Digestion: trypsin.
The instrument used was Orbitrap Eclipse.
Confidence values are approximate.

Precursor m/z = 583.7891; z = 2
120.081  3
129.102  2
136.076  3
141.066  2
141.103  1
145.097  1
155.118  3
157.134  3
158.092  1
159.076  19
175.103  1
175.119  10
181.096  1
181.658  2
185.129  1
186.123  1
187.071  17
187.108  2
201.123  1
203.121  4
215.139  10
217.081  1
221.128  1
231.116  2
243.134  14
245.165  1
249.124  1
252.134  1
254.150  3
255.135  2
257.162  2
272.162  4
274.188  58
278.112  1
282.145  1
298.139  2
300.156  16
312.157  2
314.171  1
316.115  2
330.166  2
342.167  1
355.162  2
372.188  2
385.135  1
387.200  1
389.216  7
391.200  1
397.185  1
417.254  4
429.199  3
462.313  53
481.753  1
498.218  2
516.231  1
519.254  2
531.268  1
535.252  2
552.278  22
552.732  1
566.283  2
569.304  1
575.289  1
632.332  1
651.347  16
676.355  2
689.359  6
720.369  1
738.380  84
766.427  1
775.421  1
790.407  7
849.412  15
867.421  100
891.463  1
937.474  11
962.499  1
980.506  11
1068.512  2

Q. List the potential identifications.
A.
1. DAIESVYDVR [very strong, 99%]

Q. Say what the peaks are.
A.
175.119 → y1
274.188 → y2
389.216 → y3
552.278 → y4
651.347 → y5
738.380 → y6
867.421 → y7
980.506 → y8
187.071 → b2
300.156 → b3
429.199 → b4
516.231 → b5
158.092 → y1-NH3
257.162 → y2-NH3
372.188 → y3-NH3
535.252 → y4-NH3
720.369 → y6-H2O
849.412 → y7-H2O
962.499 → y8-H2O
481.753 → y8-H2O 2+
282.145 → b3-H2O
498.218 → b5-H2O
159.076 → a2
272.162 → a3
157.134 → AI-CO internal
185.129 → AI internal
187.108 → SV internal
215.139 → IE-CO internal
217.081 → ES internal
243.134 → IE internal
312.157 → IES-H2O internal
314.171 → AIE internal
330.166 → IES internal
136.076 → Imm-Y

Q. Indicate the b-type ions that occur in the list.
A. b2, b3, b4 and b5.